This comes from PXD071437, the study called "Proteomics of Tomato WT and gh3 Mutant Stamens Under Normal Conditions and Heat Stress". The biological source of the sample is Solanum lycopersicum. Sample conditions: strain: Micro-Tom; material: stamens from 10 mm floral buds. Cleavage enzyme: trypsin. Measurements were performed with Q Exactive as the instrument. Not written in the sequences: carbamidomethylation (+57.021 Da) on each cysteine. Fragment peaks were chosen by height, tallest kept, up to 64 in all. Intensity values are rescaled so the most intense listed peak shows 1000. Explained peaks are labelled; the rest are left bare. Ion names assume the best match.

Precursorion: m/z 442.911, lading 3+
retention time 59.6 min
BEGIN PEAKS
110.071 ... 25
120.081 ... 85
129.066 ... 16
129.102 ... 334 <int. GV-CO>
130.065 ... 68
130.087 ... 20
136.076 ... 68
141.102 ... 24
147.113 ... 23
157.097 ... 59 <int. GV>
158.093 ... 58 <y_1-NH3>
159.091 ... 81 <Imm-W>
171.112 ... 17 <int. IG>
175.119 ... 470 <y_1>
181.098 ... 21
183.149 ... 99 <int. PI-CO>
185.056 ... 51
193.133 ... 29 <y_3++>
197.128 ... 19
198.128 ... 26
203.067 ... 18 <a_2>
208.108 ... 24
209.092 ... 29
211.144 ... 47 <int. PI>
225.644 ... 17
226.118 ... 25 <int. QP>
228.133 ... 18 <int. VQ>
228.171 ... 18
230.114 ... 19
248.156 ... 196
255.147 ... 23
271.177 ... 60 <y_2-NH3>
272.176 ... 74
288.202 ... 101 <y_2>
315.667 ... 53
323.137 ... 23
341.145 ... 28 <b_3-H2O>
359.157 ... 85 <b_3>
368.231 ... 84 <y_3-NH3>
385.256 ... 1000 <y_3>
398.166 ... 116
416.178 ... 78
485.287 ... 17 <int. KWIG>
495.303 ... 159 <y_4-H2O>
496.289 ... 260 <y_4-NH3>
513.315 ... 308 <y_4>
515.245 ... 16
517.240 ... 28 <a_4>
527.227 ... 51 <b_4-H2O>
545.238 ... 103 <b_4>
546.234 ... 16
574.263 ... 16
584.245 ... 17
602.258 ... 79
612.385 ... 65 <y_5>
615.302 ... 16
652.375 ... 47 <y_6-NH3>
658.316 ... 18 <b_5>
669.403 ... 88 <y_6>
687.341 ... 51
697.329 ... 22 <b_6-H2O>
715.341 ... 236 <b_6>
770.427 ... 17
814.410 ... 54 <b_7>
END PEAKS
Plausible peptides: {"DDKWIGVQPIR": "confident, 99%"}
Calculated mass: 1325.7092 Da; Bond coverage: 8 of 10; Measured neutral mass: 1325.711 Da